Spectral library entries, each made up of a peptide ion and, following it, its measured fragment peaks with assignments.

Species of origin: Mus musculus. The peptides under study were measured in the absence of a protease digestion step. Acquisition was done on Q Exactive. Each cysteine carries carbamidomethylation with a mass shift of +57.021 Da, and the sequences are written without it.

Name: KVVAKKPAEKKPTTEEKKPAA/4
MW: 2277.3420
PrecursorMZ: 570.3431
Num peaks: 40
110.07 8
129.10 68
156.08 18
169.10 7
171.15 5
183.15 10
200.14 9
211.14 5 b2-NH3
227.10 10
229.15 9
240.13 6 y3-H2O
257.20 6
258.14 16 y3
269.11 8
358.20 26
386.24 4 y4
437.17 4
455.18 6
526.37 5 b5
554.33 5 int. PAEKK
566.09 5 precursor-NH3++++
814.43 6
928.51 17
939.52 17
983.53 5
1071.56 18 y10
1199.67 4
1327.75 4 y12
1367.76 4
1535.84 4
1624.89 61 y15
1752.97 4 y16
1952.11 10 y18
2033.17 4 y19-H2O
2051.16 50 y19
2150.24 26 y20
2172.28 5 b20-NH3
2189.31 6 b20
2261.32 46
2278.34 100 precursor
ID confidence: firm